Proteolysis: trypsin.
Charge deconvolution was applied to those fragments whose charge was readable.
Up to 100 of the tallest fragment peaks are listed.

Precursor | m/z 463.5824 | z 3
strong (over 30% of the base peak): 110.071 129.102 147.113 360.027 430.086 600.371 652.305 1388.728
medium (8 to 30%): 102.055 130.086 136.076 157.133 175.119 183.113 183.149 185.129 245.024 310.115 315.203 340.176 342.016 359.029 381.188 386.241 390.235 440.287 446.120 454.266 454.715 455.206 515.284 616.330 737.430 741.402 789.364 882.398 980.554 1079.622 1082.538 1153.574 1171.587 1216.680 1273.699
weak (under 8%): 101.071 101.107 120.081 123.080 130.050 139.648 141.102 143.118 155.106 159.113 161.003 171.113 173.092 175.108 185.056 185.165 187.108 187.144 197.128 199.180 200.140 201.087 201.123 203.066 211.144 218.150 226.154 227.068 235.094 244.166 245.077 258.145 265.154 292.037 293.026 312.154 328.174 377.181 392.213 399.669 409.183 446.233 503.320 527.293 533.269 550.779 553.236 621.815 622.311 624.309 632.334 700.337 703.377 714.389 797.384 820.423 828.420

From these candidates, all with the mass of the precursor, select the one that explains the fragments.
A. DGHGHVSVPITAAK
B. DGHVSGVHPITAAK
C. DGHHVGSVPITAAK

DGHVSGVHPITAAK, choice B. How many b and y ions match? 13 for A, 18 for B and 13 for C.

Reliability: 99%
What each peak is: y1 +K (147.11), y2 +A (218.15), y4 +TA (390.24), y5 +I (503.32), y6 +P (600.37), y7 +H (737.43), y10 +SGV (980.55), y11 +V (1079.62), y12 +H (1216.68), y13 +G (1273.70), b3 +DGH (310.12), b4 +V (409.18), b6 +SG (553.24), b7 +V (652.31), b8 +H (789.36), b11²⁺ +PIT (550.78), b12 +A (1171.59), b13²⁺ +A (621.82), y1-H2O (129.10), y1-NH3 (130.09), y2-H2O (200.14), y2-NH3 (201.12), y4-NH3²⁺ (187.11), b11-H2O (1082.54), b12-H2O (1153.57), a4 (381.19), a7 (624.31), precursor (1388.73), PITAA internal (454.27), imm(K) (101.11), imm(H) (110.07)